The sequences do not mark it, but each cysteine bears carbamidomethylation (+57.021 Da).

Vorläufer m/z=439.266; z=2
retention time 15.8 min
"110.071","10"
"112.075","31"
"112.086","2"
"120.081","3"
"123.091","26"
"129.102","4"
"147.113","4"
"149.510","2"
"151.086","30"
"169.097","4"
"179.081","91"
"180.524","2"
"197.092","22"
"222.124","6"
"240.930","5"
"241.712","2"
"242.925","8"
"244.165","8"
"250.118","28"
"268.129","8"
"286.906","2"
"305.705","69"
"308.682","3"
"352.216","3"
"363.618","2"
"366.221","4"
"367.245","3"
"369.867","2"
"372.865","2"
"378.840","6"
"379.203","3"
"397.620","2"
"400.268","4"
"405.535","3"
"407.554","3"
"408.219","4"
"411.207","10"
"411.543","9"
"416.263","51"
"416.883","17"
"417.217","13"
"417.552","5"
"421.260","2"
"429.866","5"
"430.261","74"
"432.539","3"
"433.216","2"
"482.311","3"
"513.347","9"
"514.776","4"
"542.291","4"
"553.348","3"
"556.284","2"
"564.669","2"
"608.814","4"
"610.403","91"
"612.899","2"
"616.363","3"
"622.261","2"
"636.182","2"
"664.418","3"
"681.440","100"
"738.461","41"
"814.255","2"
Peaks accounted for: [(147.113, "y1 +K"), (244.165, "y2 +P"), (400.268, "y3 +R"), (513.347, "y4 +L"), (610.403, "y5 +P"), (305.705, "y5++"), (681.440, "y6 +A"), (738.461, "y7 +G"), (197.092, "b2 +(+42.01)-PG"), (268.129, "b3 +A"), (129.102, "y1-H2O"), (664.418, "y6-NH3"), (179.081, "b2-H2O"), (250.118, "b3-H2O"), (616.363, "b6-H2O"), (308.682, "b6-H2O++"), (112.075, "a1"), (169.097, "a2"), (430.261, "p-H2O++"), (367.245, "internal PLR"), (112.086, "immonium R-NH3")]
Candidate: (+42.01)-PGAPLRPK
Estimated probability: 0.99
Alternatives: n/a
Molecular formula: C40H68N12O10
Theoretical neutral mass: 876.5181 Da
Share of listed intensity explained: 69%
Cleavages seen: 7 of 7
Taxon: Homo sapiens
Order not shown by the fragments: none

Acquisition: Sample species: Homo sapiens. Proteins were proteolysed with trypsin. Fragmentation mode: HCD.